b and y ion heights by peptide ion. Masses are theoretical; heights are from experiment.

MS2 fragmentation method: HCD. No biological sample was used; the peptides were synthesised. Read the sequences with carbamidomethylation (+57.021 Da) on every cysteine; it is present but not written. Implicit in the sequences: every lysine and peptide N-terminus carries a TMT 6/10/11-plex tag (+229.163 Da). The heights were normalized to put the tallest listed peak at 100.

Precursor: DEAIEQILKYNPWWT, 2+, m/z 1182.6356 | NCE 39
(306.145,6) (y2)
(345.197,69) (b1)
(474.240,58) (b2)
(545.277,68) (b3)
(589.277,5) (y4)
(658.361,45) (b4)
(749.948,72) (b9++)
(787.404,50) (b5)
(831.479,33) (b10++)
(888.501,100) (b11++)
(915.462,71) (b6)
(937.027,16) (b12++)
(1010.541,3) (y14++)
(1028.546,41) (b7)
(1030.067,6) (b13++)
(1141.630,21) (b8)
(1223.641,3) (y7)
(1336.725,3) (y8)
(1498.888,5) (b9)

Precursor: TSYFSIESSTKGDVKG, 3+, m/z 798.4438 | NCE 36
(331.218,50) (b1)
(418.250,29) (b2)
(433.297,33) (y2)
(531.340,22) (y6++)
(532.366,100) (y3)
(581.313,41) (b3)
(581.863,21) (y7++)
(625.379,26) (y8++)
(647.393,23) (y4)
(668.895,70) (y9++)
(704.414,74) (y5)
(728.382,44) (b4)
(733.417,27) (y10++)
(789.959,49) (y11++)
(815.414,38) (b5)
(833.475,42) (y12++)
(845.459,24) (b11++)
(907.009,18) (y13++)
(928.498,17) (b6)
(931.483,95) (b13++)
(988.541,24) (y14++)
(1032.057,19) (y15++)
(1057.540,37) (b7)
(1336.784,13) (y9)

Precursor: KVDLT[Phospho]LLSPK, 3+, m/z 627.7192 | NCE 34
(237.168,8) (y2++)
(280.684,3) (y3++)
(294.218,4) (b1++)
(343.752,3) (b2++)
(376.276,23) (y1)
(401.265,100) (b3++)
(457.807,16) (b4++)
(473.328,74) (y2)
(548.314,2) (b5++)
(560.361,49) (y3)
(604.856,5) (b6++)
(661.398,7) (b7++)
(673.445,21) (y4)
(786.529,12) (y5)
(801.523,4) (b3)
(914.608,2) (b4)

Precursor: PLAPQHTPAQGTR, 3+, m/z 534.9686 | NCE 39
(175.119,8) (y1)
(315.172,6) (y6++)
(333.188,3) (y3)
(365.696,1) (y7++)
(434.225,2) (y8++)
(437.261,13) (b6++)
(440.307,20) (b2)
(461.247,5) (y4)
(487.785,12) (b7++)
(511.344,76) (b3)
(532.284,8) (y5)
(546.781,1) (y10++)
(608.397,3) (b4)
(629.337,100) (y6)
(714.893,1) (b12++)
(730.384,20) (y7)
(736.456,57) (b5)
(867.443,8) (y8)
(873.514,1) (b6)
(1092.554,1) (y10)